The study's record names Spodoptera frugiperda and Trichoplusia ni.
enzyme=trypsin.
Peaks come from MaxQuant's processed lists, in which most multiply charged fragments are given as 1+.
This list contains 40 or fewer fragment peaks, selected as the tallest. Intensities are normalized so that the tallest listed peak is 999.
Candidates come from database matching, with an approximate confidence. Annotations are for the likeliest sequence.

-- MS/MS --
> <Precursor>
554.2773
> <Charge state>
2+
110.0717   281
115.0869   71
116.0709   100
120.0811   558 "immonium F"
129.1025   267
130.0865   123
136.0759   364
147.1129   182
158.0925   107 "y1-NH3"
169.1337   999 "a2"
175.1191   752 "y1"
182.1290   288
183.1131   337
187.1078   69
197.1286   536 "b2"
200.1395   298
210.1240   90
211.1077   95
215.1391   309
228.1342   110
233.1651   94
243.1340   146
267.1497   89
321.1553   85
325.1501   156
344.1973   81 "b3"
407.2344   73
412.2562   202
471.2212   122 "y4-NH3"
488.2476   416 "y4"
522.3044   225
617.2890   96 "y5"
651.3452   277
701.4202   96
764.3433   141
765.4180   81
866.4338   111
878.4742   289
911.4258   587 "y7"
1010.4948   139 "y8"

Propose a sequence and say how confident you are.
- PVFFEPTDR	almost certain

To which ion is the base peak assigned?
The peak at m/z 169.1337 is assigned to a2, which represents the first 2 residues (PV), charge 1+, minus CO.

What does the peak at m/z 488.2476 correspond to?
That peak, m/z 488.2476, is y4: the last 4 residues (PTDR), charge 1+.

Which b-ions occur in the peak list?
b2 and b3.

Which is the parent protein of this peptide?
Uncharacterized protein LOC118262358 (LOC118262358, A0A9R0DUM2, Spodoptera frugiperda), residues 535 to 543 (shared; other genes: 1).